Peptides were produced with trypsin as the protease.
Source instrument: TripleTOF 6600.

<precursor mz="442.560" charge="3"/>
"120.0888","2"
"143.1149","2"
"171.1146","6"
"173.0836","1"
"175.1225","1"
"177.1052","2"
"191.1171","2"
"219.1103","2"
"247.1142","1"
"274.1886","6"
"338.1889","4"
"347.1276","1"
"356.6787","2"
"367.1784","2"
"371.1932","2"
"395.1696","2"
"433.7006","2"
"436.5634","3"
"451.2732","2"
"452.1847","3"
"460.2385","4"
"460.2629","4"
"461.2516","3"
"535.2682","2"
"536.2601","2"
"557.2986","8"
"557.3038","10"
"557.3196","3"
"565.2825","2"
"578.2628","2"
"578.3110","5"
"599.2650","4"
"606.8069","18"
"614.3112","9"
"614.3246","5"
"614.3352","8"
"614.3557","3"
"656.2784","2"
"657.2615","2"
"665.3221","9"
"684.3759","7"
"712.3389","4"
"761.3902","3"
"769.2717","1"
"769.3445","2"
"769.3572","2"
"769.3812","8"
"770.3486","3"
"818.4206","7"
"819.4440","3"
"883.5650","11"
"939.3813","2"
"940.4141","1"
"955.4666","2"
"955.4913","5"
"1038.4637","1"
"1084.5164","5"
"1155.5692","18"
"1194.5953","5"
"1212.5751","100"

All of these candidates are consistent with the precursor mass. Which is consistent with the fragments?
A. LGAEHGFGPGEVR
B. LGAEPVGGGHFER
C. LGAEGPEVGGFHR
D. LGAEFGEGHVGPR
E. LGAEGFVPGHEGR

A.

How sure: 0.99
Annotation: a2 (143.11), b2 (171.11), y1 (175.12), y2 (274.19), b7²⁺ (356.68), b4 (371.19), internal GAEH (395.17), b9²⁺ (433.70), parent-H2O³⁺ (436.56), y4 (460.26), y5 (557.30), b6 (565.28), y11²⁺ (578.26), y12²⁺ (606.81), y6 (614.32), b7 (712.34), y7 (761.39), b8 (769.36), y8 (818.42), y9 (955.47), y10 (1084.52), y11 (1155.57), y12-H2O (1194.60), y12 (1212.58)